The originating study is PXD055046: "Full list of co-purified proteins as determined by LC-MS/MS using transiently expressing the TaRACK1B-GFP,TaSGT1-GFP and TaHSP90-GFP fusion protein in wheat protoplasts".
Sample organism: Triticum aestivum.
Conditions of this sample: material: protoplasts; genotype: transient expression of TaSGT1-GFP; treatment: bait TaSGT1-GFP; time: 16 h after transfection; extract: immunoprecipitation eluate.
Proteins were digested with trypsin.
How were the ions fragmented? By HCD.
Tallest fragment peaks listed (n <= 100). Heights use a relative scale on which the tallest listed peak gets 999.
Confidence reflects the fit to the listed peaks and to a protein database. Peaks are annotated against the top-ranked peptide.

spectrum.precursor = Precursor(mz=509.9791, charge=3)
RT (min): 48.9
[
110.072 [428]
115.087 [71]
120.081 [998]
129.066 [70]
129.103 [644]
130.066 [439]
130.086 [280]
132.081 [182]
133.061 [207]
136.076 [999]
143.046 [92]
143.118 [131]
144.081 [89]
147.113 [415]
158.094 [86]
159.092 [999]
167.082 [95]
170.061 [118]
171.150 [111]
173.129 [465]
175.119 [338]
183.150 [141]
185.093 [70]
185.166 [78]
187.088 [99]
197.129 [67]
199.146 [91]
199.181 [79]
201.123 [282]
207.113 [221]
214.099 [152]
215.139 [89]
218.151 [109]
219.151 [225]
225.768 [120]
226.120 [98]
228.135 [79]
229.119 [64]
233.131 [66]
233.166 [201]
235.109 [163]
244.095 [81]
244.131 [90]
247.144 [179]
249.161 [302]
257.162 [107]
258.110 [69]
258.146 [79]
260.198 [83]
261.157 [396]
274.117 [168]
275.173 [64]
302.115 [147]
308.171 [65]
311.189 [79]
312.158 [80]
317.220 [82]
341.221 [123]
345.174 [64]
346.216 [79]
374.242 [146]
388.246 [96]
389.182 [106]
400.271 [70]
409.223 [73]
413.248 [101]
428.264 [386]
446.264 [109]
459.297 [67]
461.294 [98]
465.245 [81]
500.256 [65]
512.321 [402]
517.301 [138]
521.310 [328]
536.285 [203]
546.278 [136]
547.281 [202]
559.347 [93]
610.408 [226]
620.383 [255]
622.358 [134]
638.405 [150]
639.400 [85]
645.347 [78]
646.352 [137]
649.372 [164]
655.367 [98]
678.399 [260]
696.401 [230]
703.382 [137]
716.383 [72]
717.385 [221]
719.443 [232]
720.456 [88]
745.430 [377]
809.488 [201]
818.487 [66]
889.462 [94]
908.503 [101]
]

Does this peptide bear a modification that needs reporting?
None.

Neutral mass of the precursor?
1526.915 Da, where the mass equals 3 times (m/z − 1.00728).

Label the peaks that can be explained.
{"y1": 147.113, "y2": 261.157, "y3": 374.242, "y4": 521.310, "y5": 620.383, "y6": 719.443, "b2": 257.162, "b4": 413.248, "b5": 512.321, "b7": 696.401, "b8": 809.488, "y1-18": 129.103, "y1-17": 130.086, "y2-17": 244.131, "b2-18^2": 120.081, "b7-18": 678.399, "b9-17^2": 446.264, "int. VVF": 346.216, "int. IVVF": 459.297}

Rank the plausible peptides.
KQVGVPSIVVFLNK (firm, 99%)